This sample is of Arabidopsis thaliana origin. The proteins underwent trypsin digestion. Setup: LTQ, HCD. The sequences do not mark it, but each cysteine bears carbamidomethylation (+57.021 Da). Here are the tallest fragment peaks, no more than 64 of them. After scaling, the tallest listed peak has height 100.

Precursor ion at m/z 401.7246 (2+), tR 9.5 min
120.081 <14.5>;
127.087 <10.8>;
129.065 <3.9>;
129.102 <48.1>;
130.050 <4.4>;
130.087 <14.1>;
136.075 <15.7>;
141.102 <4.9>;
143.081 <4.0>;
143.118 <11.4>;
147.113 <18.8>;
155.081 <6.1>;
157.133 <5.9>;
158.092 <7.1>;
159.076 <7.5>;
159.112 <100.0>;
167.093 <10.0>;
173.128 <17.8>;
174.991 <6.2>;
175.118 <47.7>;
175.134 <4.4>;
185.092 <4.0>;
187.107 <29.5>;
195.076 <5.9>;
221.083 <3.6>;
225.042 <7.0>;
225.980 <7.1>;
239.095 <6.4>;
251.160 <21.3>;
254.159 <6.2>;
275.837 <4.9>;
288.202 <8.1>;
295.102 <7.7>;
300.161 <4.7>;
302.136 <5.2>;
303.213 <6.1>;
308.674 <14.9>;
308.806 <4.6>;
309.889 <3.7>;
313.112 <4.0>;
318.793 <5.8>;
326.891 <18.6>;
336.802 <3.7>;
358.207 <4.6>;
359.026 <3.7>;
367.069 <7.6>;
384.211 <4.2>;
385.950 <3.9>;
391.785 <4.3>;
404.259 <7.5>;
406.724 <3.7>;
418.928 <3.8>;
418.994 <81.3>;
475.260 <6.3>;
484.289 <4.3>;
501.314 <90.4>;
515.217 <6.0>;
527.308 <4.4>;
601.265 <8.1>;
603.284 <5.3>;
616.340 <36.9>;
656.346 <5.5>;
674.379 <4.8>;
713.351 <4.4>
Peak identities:
| m/z | ion |
|---|---|
| 175.12 | y_1+ |
| 303.21 | y_2+ |
| 404.26 | y_3+ |
| 501.31 | y_4+ |
| 251.16 | y_4++ |
| 616.34 | y_5+ |
| 308.67 | y_5++ |
| 358.21 | y_6++ |
| 187.11 | b_2+ |
| 302.14 | b_3+ |
| 158.09 | y_1-NH3+ |
| 484.29 | y_4-NH3+ |
| 300.16 | y_5-NH3++ |
| 159.11 | a_2+ |
Peptide: SVDPTKR (confidence 98%)
Molecular formula: C33H59N11O12
Monoisotopic mass: 801.4345 Da
Precursor mass error: +0.2 ppm
Explained intensity: 45%
Bonds covered: 6 of 6
Residues the ladder does not order: none